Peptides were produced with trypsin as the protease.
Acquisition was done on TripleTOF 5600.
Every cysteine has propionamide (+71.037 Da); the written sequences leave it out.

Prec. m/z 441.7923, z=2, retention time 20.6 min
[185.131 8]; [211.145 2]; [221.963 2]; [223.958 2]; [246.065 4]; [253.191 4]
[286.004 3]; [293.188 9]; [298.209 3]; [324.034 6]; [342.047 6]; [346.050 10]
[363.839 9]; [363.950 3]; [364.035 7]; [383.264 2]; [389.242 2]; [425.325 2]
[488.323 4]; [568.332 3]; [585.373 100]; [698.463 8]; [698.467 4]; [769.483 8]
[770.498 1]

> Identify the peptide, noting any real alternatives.
1. IAIPVTIR, probability 99%

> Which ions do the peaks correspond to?
185.131: b2, 211.145: int IP, 293.188: y5^2+, 298.209: b3, 488.323: y4, 585.373: y5, 698.463: y6, 769.483: y7

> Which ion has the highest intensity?
m/z 585.373 is assigned as y5, that is, the last 5 residues (PVTIR), charge 1+.

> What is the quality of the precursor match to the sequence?
m/z (calc) = 441.7922; error = +0.2 ppm.